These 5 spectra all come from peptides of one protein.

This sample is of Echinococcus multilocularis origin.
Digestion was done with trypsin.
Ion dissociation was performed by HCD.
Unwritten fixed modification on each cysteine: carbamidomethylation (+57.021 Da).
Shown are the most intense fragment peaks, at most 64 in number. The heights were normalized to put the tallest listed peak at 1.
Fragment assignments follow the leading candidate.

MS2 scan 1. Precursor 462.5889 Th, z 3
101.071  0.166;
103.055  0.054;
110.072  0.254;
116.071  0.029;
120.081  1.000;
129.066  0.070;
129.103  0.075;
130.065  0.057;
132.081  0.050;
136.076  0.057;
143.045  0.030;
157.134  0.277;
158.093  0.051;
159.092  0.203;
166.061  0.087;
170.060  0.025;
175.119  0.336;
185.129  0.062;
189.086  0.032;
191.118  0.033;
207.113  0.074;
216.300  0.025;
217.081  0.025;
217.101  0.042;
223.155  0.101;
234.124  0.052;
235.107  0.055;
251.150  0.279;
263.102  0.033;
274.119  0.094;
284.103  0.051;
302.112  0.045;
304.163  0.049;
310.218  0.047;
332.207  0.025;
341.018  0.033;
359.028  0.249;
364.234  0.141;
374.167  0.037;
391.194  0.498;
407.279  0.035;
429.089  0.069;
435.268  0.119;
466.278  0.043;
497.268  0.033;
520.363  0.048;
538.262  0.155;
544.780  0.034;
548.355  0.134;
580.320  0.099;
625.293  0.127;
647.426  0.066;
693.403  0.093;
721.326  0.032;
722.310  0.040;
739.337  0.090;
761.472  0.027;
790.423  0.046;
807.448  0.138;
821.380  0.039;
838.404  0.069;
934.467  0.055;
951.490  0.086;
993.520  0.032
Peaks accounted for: 110.072 [imm H], 120.081 [imm F], 157.134 [a2], 158.093 [y1-17], 175.119 [y1], 185.129 [b2], 189.086 [int SE-28], 207.113 [int SF-28], 217.081 [int SE], 223.155 [int IH-28], 235.107 [int SF], 251.150 [int IH], 304.163 [y2], 364.234 [int LIH], 374.167 [y3-17], 391.194 [y3], 407.279 [a4], 435.268 [b4], 520.363 [a5], 538.262 [y4], 544.780 [y9^2+], 548.355 [b5], 625.293 [y5], 647.426 [b6], 721.326 [y6-18], 722.310 [y6-17], 739.337 [y6], 761.472 [b7], 821.380 [y7-17], 838.404 [y7], 934.467 [y8-17], 951.490 [y8]
Likeliest peptide: ALIHLVNSFSER (confident, 99%)

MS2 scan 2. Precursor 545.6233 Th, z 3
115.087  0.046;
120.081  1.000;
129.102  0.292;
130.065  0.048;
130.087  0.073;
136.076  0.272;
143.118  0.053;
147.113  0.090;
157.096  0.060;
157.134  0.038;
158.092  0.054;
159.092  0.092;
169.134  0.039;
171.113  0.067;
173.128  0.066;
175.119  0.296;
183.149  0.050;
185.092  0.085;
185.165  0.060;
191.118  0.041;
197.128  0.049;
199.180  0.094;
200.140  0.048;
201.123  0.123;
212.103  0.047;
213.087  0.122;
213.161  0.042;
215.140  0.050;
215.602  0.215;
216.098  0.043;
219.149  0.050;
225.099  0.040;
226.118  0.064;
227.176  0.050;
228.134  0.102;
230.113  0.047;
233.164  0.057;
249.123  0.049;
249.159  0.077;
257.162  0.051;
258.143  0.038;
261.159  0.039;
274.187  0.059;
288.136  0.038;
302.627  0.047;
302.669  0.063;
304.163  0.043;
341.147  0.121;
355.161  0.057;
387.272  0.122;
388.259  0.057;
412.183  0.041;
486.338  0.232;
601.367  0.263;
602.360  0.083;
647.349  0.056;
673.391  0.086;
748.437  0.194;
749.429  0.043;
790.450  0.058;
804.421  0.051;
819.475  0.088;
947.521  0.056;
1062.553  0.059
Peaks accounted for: 120.081 [imm F], 143.118 [int GL-28], 158.092 [y1-17], 171.113 [int GL], 175.119 [y1], 185.092 [int PD-28], 185.165 [int VI-28], 200.140 [a3], 213.087 [int PD], 213.161 [int VI], 228.134 [b3], 233.164 [int LF-28], 249.123 [int FT], 257.162 [y2-17], 261.159 [int LF], 274.187 [y2], 341.147 [int PDQ], 387.272 [y3], 412.183 [int PDQA], 486.338 [y4], 601.367 [y5], 748.437 [y6], 819.475 [y7], 947.521 [y8], 1062.553 [y9]
Likeliest peptide: GGLFTPDQAFDVIVR (confident, 99%)

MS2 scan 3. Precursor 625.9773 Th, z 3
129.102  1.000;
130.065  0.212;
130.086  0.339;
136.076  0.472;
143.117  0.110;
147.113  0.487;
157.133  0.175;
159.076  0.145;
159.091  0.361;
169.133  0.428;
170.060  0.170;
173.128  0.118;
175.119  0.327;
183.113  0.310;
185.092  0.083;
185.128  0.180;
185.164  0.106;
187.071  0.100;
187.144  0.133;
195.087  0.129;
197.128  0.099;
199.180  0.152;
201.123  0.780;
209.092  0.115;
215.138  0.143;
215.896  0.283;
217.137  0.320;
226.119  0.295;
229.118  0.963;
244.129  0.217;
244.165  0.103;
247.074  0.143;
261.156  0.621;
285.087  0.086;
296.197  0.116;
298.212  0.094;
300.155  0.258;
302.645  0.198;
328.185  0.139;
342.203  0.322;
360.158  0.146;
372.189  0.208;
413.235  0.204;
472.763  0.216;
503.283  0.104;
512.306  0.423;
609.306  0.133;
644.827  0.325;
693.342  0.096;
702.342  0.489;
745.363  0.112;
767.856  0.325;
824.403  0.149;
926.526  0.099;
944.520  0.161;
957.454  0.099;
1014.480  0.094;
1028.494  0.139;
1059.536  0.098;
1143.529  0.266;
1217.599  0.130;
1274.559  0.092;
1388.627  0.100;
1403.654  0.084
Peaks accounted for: 129.102 [y1-18], 130.086 [y1-17], 147.113 [y1], 159.076 [int GT], 187.071 [int DA], 201.123 [a2], 229.118 [b2], 244.129 [y2-17], 247.074 [int MD], 261.156 [y2], 328.185 [int DVL], 342.203 [b3], 360.158 [int DLM], 372.189 [y3-18], 472.763 [y8^2+], 503.283 [y4], 609.306 [y11^2+], 644.827 [y12^2+], 693.342 [y13-18^2+], 702.342 [y13^2+], 767.856 [y14^2+], 824.403 [y15^2+], 944.520 [y8], 1059.536 [y9], 1217.599 [y11], 1274.559 [b12], 1403.654 [y13]
Likeliest peptide: LDLMDAGTDARDVLENK (confident, 99%)

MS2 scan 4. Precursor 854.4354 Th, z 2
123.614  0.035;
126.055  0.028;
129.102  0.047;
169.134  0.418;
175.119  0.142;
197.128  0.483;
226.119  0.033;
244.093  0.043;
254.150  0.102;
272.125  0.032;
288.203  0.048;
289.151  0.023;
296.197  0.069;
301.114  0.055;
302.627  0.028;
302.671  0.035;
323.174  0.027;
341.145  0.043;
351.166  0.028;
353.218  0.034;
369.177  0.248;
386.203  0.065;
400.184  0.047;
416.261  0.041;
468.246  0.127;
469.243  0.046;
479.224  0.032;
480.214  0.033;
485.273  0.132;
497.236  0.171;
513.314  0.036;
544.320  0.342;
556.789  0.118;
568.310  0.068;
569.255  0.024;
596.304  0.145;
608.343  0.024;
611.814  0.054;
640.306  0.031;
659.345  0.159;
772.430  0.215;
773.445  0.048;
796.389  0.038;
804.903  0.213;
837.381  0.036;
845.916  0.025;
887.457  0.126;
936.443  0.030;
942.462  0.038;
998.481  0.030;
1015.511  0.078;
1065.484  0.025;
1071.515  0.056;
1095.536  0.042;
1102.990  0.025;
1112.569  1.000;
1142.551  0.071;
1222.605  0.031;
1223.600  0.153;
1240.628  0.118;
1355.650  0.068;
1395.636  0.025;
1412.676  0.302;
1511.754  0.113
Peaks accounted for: 169.134 [a2], 175.119 [y1], 197.128 [b2], 226.119 [int QP], 244.093 [int DQ], 254.150 [int PVG], 272.125 [int VGD], 288.203 [y2], 296.197 [b3], 301.114 [int GDQ], 341.145 [int DQP], 353.218 [b4], 369.177 [int PVGD], 400.184 [int VGDQ], 416.261 [y3], 468.246 [b5], 497.236 [int PVGDQ], 544.320 [y4], 556.789 [y9^2+], 568.310 [a6], 569.255 [int PQDID], 596.304 [b6], 611.814 [y10-18^2+], 659.345 [y5], 772.430 [y6], 796.389 [y14-17^2+], 804.903 [y14^2+], 845.916 [precursor-17^2+], 887.457 [y7], 936.443 [b9], 998.481 [y8-17], 1015.511 [y8], 1095.536 [y9-17], 1112.569 [y9], 1223.600 [y10-17], 1240.628 [y10], 1355.650 [y11], 1412.676 [y12], 1511.754 [y13]
Likeliest peptide: VPVGDQPQDIDQQIR (confident, 99%)

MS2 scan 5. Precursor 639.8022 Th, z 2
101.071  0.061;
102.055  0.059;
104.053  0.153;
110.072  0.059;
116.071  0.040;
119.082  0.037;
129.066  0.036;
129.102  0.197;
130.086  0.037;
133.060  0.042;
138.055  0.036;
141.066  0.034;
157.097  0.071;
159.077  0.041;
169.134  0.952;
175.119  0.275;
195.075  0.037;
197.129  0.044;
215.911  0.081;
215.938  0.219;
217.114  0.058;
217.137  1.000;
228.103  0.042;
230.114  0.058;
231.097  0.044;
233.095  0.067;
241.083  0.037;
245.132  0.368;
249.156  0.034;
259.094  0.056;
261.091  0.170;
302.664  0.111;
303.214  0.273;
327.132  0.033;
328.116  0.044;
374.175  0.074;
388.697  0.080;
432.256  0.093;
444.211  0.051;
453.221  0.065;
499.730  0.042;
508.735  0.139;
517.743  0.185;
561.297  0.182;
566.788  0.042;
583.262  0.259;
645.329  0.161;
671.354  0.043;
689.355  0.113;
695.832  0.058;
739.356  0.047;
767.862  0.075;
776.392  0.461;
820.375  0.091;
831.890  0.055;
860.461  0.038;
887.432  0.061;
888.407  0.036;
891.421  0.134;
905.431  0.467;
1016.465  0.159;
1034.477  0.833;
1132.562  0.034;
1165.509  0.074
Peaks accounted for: 101.071 [imm Q], 102.055 [imm E], 104.053 [imm M], 175.119 [y1], 217.137 [a2], 231.097 [int EE-28], 233.095 [int ME-28], 241.083 [int EE-18], 245.132 [b2], 259.094 [int EE], 261.091 [int ME], 303.214 [y2], 374.175 [b3], 388.697 [y6^2+], 432.256 [y3], 444.211 [y7-18^2+], 453.221 [y7^2+], 508.735 [y8-18^2+], 517.743 [y8^2+], 561.297 [y4], 583.262 [y9^2+], 671.354 [y5-18], 689.355 [y5], 776.392 [y6], 887.432 [y7-18], 888.407 [y7-17], 905.431 [y7], 1016.465 [y8-18], 1034.477 [y8], 1165.509 [y9]
Likeliest peptide: LMEESQEEKR (confident, 99%)

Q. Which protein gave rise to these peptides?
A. dynamin GTPase (EmuJ_000105900, A0A087VYT3).

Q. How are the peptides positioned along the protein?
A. VPVGDQPQDIDQQIR (144-158), LDLMDAGTDARDVLENK (208-224), ALIHLVNSFSER (329-340), GGLFTPDQAFDVIVR (401-415), LMEESQEEKR (706-715).

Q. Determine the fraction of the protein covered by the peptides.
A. 69 of the 890 residues, or 8%.